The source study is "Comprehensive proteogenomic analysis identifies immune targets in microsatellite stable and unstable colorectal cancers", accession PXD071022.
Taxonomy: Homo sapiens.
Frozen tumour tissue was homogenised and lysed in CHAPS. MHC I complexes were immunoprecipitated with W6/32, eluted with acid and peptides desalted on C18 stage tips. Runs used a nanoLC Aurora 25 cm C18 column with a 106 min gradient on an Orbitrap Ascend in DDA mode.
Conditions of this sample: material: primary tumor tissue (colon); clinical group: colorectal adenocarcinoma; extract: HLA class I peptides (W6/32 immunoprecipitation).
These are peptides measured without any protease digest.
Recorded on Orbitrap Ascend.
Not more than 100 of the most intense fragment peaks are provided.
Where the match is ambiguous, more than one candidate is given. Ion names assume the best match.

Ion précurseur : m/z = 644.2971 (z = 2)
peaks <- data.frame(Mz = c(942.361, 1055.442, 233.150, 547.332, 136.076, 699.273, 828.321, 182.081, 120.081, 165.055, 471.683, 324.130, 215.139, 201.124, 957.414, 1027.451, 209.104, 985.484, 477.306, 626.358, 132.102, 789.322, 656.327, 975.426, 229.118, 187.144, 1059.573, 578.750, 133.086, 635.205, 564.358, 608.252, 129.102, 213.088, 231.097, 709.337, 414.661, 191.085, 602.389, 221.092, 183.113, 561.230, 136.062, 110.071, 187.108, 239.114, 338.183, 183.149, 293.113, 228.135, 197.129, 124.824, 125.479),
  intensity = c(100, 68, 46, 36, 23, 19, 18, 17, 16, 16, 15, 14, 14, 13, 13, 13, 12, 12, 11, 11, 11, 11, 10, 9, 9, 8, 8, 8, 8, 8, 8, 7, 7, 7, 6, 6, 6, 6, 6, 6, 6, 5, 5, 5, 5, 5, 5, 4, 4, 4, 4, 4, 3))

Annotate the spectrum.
[(132.102, "y1 +L"), (233.150, "y2 +T"), (209.104, "b2 +AH"), (324.130, "b3 +D"), (699.273, "b6 +PDY"), (828.321, "b7 +E"), (414.661, "b7 2+"), (942.361, "b8 +N"), (471.683, "b8 2+"), (1055.442, "b9 +I"), (578.750, "b10 2+ +T"), (215.139, "y2-H2O"), (1027.451, "a9"), (213.088, "internal DP"), (228.135, "internal NI"), (293.113, "internal YE"), (110.071, "imm. H"), (136.076, "imm. Y")]

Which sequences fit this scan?
AHDPDYENITL
Conf.: high

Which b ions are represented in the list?
b2, b3, b6, b7, b8, b9 and b10.